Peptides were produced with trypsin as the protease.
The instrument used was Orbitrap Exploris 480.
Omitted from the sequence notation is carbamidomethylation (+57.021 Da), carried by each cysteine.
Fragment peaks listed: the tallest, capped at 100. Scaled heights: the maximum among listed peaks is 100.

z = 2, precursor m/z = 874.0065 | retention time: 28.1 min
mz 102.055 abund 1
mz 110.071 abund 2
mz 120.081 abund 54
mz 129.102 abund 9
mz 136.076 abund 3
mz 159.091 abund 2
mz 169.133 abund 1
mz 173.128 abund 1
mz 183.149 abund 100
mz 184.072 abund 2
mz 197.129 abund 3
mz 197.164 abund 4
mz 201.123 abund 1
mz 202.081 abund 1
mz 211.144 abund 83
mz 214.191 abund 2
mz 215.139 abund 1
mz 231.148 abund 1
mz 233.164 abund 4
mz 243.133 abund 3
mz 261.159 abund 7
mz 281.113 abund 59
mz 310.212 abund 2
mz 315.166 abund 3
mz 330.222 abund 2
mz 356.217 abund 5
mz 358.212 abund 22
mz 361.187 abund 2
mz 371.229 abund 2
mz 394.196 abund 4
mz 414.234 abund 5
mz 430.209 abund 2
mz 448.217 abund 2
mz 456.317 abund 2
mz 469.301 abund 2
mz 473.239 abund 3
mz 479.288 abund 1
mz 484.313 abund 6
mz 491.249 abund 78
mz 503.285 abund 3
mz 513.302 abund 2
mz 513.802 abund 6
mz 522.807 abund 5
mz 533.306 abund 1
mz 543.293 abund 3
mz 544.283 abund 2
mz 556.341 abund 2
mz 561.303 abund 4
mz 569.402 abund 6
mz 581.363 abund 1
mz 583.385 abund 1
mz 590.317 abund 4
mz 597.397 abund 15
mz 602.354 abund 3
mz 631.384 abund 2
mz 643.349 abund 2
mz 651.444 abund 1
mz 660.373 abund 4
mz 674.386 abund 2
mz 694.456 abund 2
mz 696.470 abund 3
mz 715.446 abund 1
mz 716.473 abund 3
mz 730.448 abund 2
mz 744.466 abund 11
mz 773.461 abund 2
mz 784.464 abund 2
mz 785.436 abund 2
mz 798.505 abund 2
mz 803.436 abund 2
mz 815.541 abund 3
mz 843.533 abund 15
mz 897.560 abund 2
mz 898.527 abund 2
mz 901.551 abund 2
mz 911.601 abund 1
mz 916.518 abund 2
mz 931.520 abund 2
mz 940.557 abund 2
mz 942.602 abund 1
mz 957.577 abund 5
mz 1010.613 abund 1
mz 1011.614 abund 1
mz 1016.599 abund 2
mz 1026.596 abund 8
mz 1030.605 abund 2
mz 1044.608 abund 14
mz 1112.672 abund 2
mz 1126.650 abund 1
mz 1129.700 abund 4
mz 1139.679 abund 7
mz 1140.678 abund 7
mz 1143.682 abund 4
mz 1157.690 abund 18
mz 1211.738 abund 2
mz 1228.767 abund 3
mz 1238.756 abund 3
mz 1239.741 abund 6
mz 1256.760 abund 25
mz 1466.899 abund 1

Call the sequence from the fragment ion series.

Taking the precursor at m/z 874.0065 with its charge of 2+, we get a neutral mass of 1745.998 Da.

y series, read from the C-terminus, beginning at water plus a proton (19.018):
y2 281.113: +262.095 = perhaps D + F, or M + M (order unknown)
y3 394.196: +113.083 = L/I
y4 491.249: +97.053 = P
y5 590.317: +99.068 = V
Subtracting the last y ion from MH+: 1156.69 = a gap of unknown composition

b-ion ladder, read starting at the N-terminus, from a single proton (1.007):
b? 371.229: +370.222 = a gap of unknown composition
b? 484.313: +113.084 = L/I
b? 597.397: +113.084 = L/I
b? 744.466: +147.069 = F
b? 843.533: +99.067 = V
b? 957.577: +114.044 = N
b? 1044.608: +87.031 = S
b? 1157.690: +113.082 = L/I
b? 1256.760: +99.070 = V
b? 1466.899: +210.139 = perhaps L/I + P (order unknown)
From the end of the b ladder to the whole peptide (MH+, less water): 262.10 = perhaps D + F, or M + M (order unknown)

These steps get as far as (370.222 Da)LLFVNSLVPL(262.095 Da), leaving the gaps open. Mass does not tell L from I, so L stands for either.

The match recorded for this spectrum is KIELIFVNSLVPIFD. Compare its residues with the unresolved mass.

KIE weighs 370.222, for the gap of 370.222.
FD weighs 262.095, for the gap of 262.095.
Peptide mass: 1745.997 Da (calculated).

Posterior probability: 99%
Assigned peaks: 183.149: int. PI-CO; 211.144: int. PI; 491.249: y4; 281.113: y2; 120.081: imm F; 1256.760: b11; 358.212: int. PIF; 1157.690: b10; 597.397: b5; 843.533: b7; 1044.608: b9; 744.466: b6; 1026.596: b9-H2O; 1140.678: b10-H2O iso1; 1139.679: b10-H2O; 261.159: int. IF; 569.402: a5; 1239.741: b11-NH3; 513.802: b9-H2O^2; 484.313: b4; 356.217: int. IEL; 957.577: b8; 522.807: b9^2; 414.234: int. VNSL; 590.317: y5; 1129.700: a10; 394.196: y3; 233.164: int. IF-CO; 197.129: int. VP; 243.133: int. IE; 315.166: int. NSL; 1228.767: a11; 815.541: a7; 716.473: a6; 1238.756: b11-H2O; 473.239: y4-H2O; 503.285: int. ELIF; 371.229: b3; 310.212: int. LVP; 361.187: int. FVN; 940.557: b8-NH3; 448.217: int. FVNS; 456.317: a4; 214.191: a2; 184.072: int. NS-H2O; 469.301: int. IELI; 169.133: int. VP-CO; 201.123: int. SL; 202.081: int. NS; 173.128: int. SL-CO; 1466.899: b13; 215.139: int. IE-CO; 479.288: b8^2; 102.055: imm E